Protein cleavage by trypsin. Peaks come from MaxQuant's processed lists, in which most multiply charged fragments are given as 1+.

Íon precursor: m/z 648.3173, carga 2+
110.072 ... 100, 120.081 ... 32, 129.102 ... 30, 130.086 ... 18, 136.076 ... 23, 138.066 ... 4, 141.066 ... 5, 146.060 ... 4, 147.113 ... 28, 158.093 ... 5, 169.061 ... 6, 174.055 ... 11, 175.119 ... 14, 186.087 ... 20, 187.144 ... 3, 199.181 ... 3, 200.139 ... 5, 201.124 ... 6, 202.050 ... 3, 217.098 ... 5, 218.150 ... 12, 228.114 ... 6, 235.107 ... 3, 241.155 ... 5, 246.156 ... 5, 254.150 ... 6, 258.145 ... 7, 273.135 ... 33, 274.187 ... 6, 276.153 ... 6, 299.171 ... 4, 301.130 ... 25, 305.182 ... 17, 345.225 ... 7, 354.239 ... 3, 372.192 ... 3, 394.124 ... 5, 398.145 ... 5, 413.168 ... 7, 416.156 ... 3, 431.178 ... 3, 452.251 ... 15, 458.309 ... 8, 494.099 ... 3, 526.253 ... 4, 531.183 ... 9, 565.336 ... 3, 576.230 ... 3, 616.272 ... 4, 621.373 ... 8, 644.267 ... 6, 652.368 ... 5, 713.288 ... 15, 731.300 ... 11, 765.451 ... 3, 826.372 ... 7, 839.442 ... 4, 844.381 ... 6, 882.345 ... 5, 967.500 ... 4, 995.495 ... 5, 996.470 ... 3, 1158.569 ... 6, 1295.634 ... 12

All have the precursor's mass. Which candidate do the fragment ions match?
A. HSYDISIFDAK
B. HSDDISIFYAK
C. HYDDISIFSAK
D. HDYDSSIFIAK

Select C (HYDDISIFSAK). The counts of b and y ions that match are 4 for A, 3 for B, 14 for C and 6 for D.

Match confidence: very high
Fragment matches: y1 +K (147.113), y2 +A (218.150), y3 +S (305.182), y4 +F (452.251), y5 +I (565.336), y6 +S (652.368), y7 +I (765.451), y10 +YDD (1158.569), b2 +HY (301.130), b3 +D (416.156), b4 +D (531.183), b5 +I (644.267), b6 +S (731.300), b7 +I (844.381), y1-H2O (129.102), y1-NH3 (130.086), y2-H2O (200.139), y2-NH3 (201.124), b3-H2O (398.145), b6-H2O (713.288), b7-H2O (826.372), a2 (273.135), a5 (616.272), precursor (1295.634), int FS-H2O (217.098), int FS (235.107), int YDD (394.124), int DDIS (431.178), imm(H) (110.072), imm(F) (120.081), imm(Y) (136.076)